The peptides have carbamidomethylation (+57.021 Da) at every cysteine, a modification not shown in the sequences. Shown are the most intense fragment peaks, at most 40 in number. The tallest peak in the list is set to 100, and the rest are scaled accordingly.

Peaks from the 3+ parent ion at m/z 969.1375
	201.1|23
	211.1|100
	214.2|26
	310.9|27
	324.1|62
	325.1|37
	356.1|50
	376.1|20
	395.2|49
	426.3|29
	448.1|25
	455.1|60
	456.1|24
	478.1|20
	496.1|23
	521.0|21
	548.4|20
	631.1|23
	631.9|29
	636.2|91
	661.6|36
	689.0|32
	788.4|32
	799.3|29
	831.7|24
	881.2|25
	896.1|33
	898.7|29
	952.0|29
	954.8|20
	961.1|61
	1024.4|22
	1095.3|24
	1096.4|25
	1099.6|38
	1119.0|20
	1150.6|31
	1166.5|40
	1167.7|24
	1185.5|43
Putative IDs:
  NVPIIATSQGYVYM(ox)DAAAQQHQQAER [90%]
Formula: C124H193N37O42S
Monoisotopic mass: 2904.3825 Da
Error: +2.8 ppm
Bonds covered: 11 of 25
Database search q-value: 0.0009
Protein's organism: Bacillus subtilis
Precursor neutral mass: 2904.391 Da
Order not shown by the fragments: N1-V2, A6-Q9, G10-Y11, Y13-A16, Q20-H21, Q22-R26
Marked peaks: 631.1 [y5] | 896.1 [y7] | 1024.4 [y8] | 1095.3 [y9] | 548.4 [y9(2+)] | 1166.5 [y10] | 831.7 [y14(2+)] | 881.2 [y15(2+)] | 661.6 [y17(3+)] | 1185.5 [y21(2+)] | 214.2 [b2] | 310.9 [b3]

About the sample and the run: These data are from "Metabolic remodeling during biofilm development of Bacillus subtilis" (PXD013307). The material is from Bacillus subtilis subsp. subtilis NCIB 3610 = ATCC 6051 = DSM 10. Recorded for this sample: strain: NCIB 3610; material: pellicle biofilm cells; time: 28 h. Proteins were subjected to digestion with trypsin. How were the ions fragmented? By HCD. Fragment masses are of low resolution, good to about 0.5 m/z.